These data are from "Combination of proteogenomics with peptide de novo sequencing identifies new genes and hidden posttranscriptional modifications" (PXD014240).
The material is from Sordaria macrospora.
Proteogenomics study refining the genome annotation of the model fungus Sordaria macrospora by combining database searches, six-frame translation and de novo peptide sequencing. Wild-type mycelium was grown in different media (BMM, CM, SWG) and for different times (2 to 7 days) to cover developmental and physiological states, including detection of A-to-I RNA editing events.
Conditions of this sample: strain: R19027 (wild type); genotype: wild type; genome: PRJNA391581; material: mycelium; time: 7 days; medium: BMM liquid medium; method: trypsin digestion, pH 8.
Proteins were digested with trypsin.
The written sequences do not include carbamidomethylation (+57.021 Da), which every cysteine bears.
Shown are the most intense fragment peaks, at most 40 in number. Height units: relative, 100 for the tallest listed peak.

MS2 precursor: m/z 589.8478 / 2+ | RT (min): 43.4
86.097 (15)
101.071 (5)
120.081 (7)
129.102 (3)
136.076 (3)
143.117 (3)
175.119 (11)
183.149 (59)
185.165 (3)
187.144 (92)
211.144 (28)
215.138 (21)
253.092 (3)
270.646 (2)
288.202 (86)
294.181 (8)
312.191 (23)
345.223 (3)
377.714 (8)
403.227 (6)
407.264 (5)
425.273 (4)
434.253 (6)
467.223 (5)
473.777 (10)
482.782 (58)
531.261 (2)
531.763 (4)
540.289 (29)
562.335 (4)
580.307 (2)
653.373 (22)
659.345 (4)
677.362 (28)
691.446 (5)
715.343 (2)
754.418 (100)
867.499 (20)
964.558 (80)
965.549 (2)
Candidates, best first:
* TLPITIHDIR (near certain, 99%)
Elemental formula: C53H91N15O15
Monoisotopic mass: 1177.6819 Da
Matched intensity: 94%
Bonds covered: 8 of 9
Protein match: 7alpha-cephem-methoxylase P8 chain (SMACR_02342, A0A8S8ZXA4)
Position in protein: 56-65
Taxon: Sordaria macrospora
Measured neutral mass: 1177.681 Da
Order taken from the database: T1-L2
Fragment assignments: Imm-L/I = 86.097, y1 = 175.119, int. LP-CO = 183.149, a2 = 187.144, int. LP = 211.144, b2 = 215.138, int. HD = 253.092, y2 = 288.202, b3-H2O = 294.181, b3 = 312.191, y6 2+ = 377.714, y3 = 403.227, b4-H2O = 407.264, b4 = 425.273, y7 2+ = 434.253, int. TIHD = 467.223, y8-H2O 2+ = 473.777, y8 2+ = 482.782, y4 = 540.289, int. PITIH = 562.335, y5 = 653.373, int. PITIHD = 677.362, y6 = 754.418, y7 = 867.499, y8 = 964.558